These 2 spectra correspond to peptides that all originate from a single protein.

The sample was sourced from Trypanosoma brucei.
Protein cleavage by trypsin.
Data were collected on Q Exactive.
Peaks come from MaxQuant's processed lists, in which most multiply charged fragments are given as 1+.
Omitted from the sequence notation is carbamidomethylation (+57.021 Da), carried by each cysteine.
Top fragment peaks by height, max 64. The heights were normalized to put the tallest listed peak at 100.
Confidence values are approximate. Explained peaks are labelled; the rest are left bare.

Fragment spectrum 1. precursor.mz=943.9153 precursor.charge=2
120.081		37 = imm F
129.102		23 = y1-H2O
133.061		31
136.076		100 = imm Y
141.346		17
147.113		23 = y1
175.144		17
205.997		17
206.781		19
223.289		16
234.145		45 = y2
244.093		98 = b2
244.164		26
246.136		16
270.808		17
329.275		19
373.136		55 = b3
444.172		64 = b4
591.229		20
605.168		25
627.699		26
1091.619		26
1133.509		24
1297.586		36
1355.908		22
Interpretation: DQEAFYEHLENNYSK
Est. probability: 0.99

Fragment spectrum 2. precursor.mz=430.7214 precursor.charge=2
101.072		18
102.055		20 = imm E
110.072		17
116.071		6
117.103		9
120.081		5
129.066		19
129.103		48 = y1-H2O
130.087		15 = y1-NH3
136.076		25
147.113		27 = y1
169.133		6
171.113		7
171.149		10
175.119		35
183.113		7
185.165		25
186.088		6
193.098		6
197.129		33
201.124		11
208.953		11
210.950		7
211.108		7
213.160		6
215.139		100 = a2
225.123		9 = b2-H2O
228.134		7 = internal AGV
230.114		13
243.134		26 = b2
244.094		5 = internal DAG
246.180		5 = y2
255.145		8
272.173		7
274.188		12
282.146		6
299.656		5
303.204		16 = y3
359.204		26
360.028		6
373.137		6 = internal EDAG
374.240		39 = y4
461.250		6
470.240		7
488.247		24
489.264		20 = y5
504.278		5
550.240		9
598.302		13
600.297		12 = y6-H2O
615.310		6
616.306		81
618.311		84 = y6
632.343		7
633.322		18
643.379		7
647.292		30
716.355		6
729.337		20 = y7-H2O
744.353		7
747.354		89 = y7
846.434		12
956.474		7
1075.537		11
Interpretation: LEEDAGVK
Est. probability: 0.99

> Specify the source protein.
Amidinotransferase (Tb04.2L9.440, Q581V1).

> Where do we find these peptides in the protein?
LEEDAGVK (52-59), DQEAFYEHLENNYSK (251-265).

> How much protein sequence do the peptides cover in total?
covered=23; length=374 residues; coverage=6%